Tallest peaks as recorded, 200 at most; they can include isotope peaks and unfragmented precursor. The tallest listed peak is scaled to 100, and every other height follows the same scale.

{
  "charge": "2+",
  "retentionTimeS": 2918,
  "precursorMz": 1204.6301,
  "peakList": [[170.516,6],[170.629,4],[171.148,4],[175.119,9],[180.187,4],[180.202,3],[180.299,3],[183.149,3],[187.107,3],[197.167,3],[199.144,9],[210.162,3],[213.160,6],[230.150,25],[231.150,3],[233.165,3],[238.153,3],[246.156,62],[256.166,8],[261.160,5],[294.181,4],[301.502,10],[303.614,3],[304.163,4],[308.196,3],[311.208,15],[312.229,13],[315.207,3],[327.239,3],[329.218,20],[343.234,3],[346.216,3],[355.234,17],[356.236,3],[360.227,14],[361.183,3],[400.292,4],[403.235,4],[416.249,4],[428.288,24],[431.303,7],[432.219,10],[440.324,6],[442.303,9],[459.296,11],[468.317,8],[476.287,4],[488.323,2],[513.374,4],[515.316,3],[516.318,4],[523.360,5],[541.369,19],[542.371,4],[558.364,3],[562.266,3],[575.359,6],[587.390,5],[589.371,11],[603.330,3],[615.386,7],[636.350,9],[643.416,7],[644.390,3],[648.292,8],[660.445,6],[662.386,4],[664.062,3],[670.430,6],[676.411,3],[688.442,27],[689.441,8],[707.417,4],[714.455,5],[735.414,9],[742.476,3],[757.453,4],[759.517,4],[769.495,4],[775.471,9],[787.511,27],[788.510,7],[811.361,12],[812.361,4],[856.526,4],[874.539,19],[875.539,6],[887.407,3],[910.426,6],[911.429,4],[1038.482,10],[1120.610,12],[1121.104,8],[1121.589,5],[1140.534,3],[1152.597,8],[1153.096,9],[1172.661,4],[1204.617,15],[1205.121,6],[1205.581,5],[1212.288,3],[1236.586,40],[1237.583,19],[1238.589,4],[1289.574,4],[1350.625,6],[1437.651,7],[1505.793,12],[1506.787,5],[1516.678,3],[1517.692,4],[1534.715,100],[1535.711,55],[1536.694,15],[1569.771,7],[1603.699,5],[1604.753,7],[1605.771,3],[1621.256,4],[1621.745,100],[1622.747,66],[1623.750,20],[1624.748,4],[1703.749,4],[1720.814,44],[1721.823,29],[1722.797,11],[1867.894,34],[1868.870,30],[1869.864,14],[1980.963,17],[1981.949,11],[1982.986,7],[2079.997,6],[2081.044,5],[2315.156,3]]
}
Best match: TKVVLFVSPSNPTGAVYSEADAR
Match confidence: very strong
Formula: C107H170N28O35
Monoisotopic mass: 2407.2383 Da
Error: +3.0 ppm
Matched intensity: 68%
Cleavages seen: 18 of 22
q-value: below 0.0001
Observed mass: 2407.246 Da
Ion assignments: 1621.75 -> y_16, 1534.72 -> y_15, 1622.75 -> y_16 iso1, 246.16 -> y_2, 1535.71 -> y_15 iso1, 1720.81 -> y_17, 1236.59 -> y_12, 1867.89 -> y_18, 1721.82 -> y_17 iso1, 688.44 -> b_6, 787.51 -> b_7, 230.15 -> b_2, 428.29 -> b_4, 329.22 -> b_3, 1623.75 -> y_16 iso2, 874.54 -> b_8, 541.37 -> b_5, 1237.58 -> y_12 iso1, 1980.96 -> y_19, 311.21 -> b_3-H2O, 360.23 -> internal VLF, 312.23 -> internal VVL, 811.36 -> y_7, 459.30 -> internal VVLF, 432.22 -> y_4, 1038.48 -> y_10, 175.12 -> y_1, 199.14 -> internal VV, 689.44 -> b_6 iso1, 648.29 -> y_6, 788.51 -> b_7 iso1, 1437.65 -> y_14, 213.16 -> internal VL, 440.32 -> internal KVVL, 670.43 -> b_6-H2O, 875.54 -> b_8 iso1, 660.45 -> a_6, 1350.63 -> y_13, 910.43 -> y_8, 523.36 -> b_5-H2O, 261.16 -> internal LF, 812.36 -> y_7 iso1, 1172.66 -> b_11, 1624.75 -> y_16 iso3, 856.53 -> b_8-H2O, 911.43 -> y_8 iso1, 542.37 -> b_5 iso1, 513.37 -> a_5, 1238.59 -> y_12 iso2, 171.15 -> internal VV-CO, 1517.69 -> y_15-NH3, 769.50 -> b_7-H2O, 400.29 -> a_4, 759.52 -> a_7, 361.18 -> y_3, 327.24 -> internal KVV, 187.11 -> internal VS, 233.17 -> internal LF-CO

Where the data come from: The sample is from Streptomyces peucetius subsp. caesius. Proteolysis was carried out with trypsin. Setup: Q Exactive HF, HCD.